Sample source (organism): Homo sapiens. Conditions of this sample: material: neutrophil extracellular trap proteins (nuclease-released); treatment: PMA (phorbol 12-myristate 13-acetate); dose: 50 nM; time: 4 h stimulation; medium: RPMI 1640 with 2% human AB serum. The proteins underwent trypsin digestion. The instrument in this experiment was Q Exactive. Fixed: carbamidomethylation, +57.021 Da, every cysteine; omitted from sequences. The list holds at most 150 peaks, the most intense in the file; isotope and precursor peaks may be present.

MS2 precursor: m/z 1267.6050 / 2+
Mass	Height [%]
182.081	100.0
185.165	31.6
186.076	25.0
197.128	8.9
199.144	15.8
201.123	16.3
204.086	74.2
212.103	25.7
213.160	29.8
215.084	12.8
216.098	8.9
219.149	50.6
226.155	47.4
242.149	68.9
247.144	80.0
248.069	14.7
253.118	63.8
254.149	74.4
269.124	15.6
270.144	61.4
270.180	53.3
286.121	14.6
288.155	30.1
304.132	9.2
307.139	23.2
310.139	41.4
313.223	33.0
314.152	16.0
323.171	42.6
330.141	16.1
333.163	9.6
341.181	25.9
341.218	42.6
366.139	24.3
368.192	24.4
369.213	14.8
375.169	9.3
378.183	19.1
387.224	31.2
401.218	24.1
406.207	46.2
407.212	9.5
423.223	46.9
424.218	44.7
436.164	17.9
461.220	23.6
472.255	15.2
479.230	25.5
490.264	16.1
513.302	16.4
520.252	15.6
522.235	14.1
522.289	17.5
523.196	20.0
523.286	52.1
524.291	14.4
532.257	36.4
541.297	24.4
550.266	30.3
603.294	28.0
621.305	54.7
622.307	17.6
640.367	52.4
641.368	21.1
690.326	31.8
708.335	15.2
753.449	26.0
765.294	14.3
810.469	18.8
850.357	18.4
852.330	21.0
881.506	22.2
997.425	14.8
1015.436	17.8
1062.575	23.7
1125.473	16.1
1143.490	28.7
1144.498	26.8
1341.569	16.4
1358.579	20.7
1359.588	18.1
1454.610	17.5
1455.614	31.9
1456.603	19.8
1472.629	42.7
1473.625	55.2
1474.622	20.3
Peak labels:
182.081,y(1)
247.144,b(2)
254.149,internal PGV
242.149,internal LGA
253.118,y(2)
270.144,internal VST-H2O
1473.625,b(13) iso1
621.305,b(6)
270.180,internal VLG
219.149,a(2)
423.223,y(4)
1472.629,b(13)
341.218,internal VLGA
310.139,y(3)
532.257,b(5)-H2O
690.326,b(7)-H2O
387.224,internal VSTV
550.266,b(5)
288.155,internal VST
1143.490,b(10)
603.294,b(6)-H2O
1144.498,b(10) iso1
341.181,internal PGVS
479.230,b(4)
368.192,internal NPGV
541.297,internal PGVSTV
1062.575,y(11)
461.220,b(4)-H2O
1358.579,b(12)
1474.622,b(13) iso2
523.196,internal SCFQ
378.183,b(3)
850.357,b(8)-H2O
1359.588,b(12) iso1
436.164,internal CFQ
1015.436,b(9)
622.307,b(6) iso1
1454.610,b(13)-H2O
522.289,y(5)
1341.569,b(12)-NH3
1125.473,b(10)-H2O
330.141,internal SQN
269.124,internal NPG
708.335,b(7)
997.425,b(9)-H2O
286.121,internal MTA-H2O
375.169,internal MTAA
304.132,internal MTA
Match: FVMTAASCFQSQNPGVSTVVLGAY
Confidence: almost certain
Formula: C112H172N28O35S2
Matched intensity: 62%
Bonds covered: 15 of 23
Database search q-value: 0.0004
Neutral mass: 2533.195 Da
Peptide ends: one end was not made by the enzyme